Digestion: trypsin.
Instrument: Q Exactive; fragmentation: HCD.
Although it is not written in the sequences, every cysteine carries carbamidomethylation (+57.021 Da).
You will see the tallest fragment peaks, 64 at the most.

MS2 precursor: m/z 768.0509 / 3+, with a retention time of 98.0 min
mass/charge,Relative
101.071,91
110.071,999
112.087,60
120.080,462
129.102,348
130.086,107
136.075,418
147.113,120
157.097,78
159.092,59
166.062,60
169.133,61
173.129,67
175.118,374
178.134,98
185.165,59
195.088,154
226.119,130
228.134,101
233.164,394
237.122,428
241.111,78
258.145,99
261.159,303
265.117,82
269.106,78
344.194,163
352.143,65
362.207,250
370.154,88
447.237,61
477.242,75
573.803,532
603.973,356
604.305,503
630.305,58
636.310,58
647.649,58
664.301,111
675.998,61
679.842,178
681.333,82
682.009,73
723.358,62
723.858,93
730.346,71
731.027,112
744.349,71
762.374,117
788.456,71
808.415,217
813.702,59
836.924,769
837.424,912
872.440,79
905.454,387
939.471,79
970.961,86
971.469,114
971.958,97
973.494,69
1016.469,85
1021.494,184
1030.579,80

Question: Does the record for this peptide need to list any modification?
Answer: Nope.

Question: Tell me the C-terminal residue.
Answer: It is arginine (R).

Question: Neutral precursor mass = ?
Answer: Mass (neutral) 2301.131 Da, computed as (m/z − 1.00728) × 3.

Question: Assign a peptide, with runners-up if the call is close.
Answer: IFTMHGGLSPDLNSMEQIRR (99%)

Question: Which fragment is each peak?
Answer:
mz,ion
175.118,y1
573.803,y9++
679.842,y11++
723.358,y12++
808.415,y14++
836.924,y15++
905.454,y16++
970.961,y17++
647.649,y17+++
1021.494,y18++
681.333,y18+++
261.159,b2
362.207,b3
630.305,b5
744.349,b7
344.194,b3-H2O
233.164,a2
762.374,precursor-NH3+++
195.088,internal HG
228.134,internal LN
241.111,internal MH-CO
258.145,internal GLS
269.106,internal MH
352.143,internal TMH-H2O
370.154,internal TMH
101.071,Imm-Q
110.071,Imm-H
112.087,Imm-R-NH3
120.080,Imm-F
723.858,y12++ isotope
837.424,y15++ isotope
971.469,y17++ isotope